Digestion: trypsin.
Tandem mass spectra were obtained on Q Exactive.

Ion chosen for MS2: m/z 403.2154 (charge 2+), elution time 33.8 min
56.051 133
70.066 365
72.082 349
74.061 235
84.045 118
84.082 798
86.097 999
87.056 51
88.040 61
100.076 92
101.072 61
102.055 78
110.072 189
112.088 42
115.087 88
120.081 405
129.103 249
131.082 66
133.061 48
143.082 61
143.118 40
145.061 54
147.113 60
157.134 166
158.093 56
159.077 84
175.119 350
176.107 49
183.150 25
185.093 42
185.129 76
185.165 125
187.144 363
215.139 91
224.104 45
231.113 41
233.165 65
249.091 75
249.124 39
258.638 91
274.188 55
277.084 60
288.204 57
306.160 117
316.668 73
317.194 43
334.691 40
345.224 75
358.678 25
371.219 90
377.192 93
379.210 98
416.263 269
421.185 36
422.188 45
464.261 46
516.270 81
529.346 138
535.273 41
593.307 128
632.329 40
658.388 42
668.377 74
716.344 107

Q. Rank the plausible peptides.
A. M[Oxidation]ELAAVR (firm, 99%)

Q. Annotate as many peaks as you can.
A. 175.119: y1+, 274.188: y2+, 345.224: y3+, 416.263: y4+, 529.346: y5+, 658.388: y6+, 277.084: b2+, 158.093: y1-NH3+, 249.091: a2+, 371.219: parent-CH4SO++, 72.082: V immonium, 84.045: E-H2O immonium, 86.097: L/I immonium, 102.055: E immonium, 112.088: R-NH3 immonium

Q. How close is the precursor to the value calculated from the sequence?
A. theoretical_mz=403.2155; error=-0.2 ppm.

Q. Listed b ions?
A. b2.